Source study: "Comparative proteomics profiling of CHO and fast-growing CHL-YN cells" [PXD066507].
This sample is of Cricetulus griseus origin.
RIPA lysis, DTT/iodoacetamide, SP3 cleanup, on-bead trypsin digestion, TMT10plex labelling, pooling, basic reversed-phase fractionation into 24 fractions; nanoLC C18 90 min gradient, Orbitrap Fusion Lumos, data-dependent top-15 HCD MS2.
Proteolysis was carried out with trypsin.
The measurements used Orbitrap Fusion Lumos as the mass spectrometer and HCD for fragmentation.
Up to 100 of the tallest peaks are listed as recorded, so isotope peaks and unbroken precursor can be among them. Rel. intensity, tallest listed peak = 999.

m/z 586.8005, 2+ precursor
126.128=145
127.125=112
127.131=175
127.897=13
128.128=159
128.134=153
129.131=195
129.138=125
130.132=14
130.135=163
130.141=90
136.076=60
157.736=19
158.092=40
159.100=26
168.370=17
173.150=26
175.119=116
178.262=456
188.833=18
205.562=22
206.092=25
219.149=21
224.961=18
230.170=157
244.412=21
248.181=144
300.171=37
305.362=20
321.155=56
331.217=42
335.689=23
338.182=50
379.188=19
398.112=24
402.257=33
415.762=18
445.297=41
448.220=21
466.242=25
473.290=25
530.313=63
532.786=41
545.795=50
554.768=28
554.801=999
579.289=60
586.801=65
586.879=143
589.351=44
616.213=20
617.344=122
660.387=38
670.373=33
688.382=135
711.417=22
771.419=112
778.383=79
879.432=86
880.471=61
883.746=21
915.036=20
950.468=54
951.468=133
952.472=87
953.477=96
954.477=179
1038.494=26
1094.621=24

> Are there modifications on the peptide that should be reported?
Yes. The peptide carries the following: a TMT 6/10/11-plex tag on the N-terminus and oxidation on M6.

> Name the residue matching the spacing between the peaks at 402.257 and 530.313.
The distance between the peaks is 128.056, which fits the residue mass of glutamine (Q), 128.059.

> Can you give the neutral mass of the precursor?
Taking the proton mass 1.00728 off the m/z and then multiplying by 2 gives 1171.586 Da.

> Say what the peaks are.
[(175.119, "y_1"), (338.182, "y_2"), (331.217, "b_1"), (402.257, "b_2"), (530.313, "b_3"), (617.344, "b_4"), (688.382, "b_5"), (158.092, "y_1-NH3"), (321.155, "y_2-NH3"), (579.289, "y_5-CH4SO"), (778.383, "y_7-CH4SO"), (670.373, "b_5-H2O"), (771.419, "b_6-CH4SO"), (589.351, "a_4"), (660.387, "a_5"), (554.801, "parent-CH4SO(2+)"), (586.801, "parent(2+)"), (136.076, "immonium Y"), (230.170, "intact tag"), (126.128, "reporter"), (127.125, "reporter"), (127.131, "reporter"), (128.128, "reporter"), (128.134, "reporter"), (129.131, "reporter"), (129.138, "reporter"), (130.132, "reporter"), (130.135, "reporter"), (130.141, "reporter")]

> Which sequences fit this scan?
[TMT6plex]-TAQSAM[Oxidation]YR 0.99

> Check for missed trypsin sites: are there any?
Missed cleavages: none.

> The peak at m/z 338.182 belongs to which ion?
Ion y_2 is the peak at m/z 338.182: the last 2 residues (YR), charge 1+.

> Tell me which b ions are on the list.
b1, b2, b3, b4 and b5.